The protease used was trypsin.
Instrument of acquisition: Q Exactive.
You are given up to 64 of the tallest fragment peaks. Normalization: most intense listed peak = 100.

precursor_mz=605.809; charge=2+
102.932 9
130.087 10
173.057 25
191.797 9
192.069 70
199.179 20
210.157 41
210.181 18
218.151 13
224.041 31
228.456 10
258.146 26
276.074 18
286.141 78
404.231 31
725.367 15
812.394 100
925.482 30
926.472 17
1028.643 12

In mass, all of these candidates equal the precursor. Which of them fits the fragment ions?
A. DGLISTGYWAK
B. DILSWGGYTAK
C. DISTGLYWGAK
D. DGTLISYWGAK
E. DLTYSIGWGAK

A, that is, DGLISTGYWAK.

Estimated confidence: firm
Identified fragments: 218.151 -> y2 +AK | 404.231 -> y3 +W | 725.367 -> y6 +TGY | 812.394 -> y7 +S | 925.482 -> y8 +I | 173.057 -> b2 +DG | 286.141 -> b3 +L | 130.087 -> y1-NH3 | 258.146 -> a3